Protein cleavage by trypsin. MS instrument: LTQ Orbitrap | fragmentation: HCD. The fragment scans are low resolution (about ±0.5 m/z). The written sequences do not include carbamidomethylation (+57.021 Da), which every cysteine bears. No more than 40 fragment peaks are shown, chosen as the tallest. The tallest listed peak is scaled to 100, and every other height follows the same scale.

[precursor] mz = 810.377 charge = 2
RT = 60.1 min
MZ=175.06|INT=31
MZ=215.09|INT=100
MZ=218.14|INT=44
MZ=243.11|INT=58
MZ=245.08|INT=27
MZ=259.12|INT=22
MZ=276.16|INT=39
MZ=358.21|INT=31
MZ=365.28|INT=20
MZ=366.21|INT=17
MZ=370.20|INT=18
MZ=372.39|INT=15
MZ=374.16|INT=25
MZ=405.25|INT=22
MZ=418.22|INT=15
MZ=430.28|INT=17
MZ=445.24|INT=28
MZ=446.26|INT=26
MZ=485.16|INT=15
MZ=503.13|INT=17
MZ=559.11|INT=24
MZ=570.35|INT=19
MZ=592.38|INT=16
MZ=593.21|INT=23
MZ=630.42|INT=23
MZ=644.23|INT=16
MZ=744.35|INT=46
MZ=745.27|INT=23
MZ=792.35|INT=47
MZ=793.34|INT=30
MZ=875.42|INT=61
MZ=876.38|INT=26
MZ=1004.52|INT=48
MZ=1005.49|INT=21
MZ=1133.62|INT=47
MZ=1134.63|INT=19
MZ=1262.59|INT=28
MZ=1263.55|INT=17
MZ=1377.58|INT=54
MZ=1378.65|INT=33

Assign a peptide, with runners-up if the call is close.
LEDEEEMNAELVAK - almost certain

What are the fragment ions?
218.14 y2
430.28 y4
630.42 y6
744.35 y7
875.42 y8
1004.52 y9
1133.62 y10
1262.59 y11
1377.58 y12
243.11 b2
358.21 b3
745.27 b6
215.09 a2
1005.49 y9 iso1
1134.63 y10 iso1
1263.55 y11 iso1
1378.65 y12 iso1

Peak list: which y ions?
y2, y4, y6, y7, y8, y9, y10, y11 and y12.

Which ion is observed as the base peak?
You are looking at a2 at m/z 215.09, which corresponds to the first 2 residues (LE), charge 1+, minus CO.